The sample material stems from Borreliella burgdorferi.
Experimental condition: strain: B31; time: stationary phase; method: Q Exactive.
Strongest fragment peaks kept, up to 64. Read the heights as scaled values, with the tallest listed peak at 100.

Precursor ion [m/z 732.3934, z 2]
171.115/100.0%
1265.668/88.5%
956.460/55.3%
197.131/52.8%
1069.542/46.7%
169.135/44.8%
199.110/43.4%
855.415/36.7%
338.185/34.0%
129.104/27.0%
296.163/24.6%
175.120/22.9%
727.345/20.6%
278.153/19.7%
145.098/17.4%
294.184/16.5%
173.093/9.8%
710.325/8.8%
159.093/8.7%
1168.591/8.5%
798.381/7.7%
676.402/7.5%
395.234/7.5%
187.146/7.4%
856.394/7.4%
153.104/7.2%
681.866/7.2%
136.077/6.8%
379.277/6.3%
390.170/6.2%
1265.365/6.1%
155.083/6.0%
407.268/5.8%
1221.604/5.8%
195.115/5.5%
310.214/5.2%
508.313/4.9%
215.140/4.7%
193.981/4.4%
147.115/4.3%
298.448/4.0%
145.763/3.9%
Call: unassigned
Observed mass: 1462.772 Da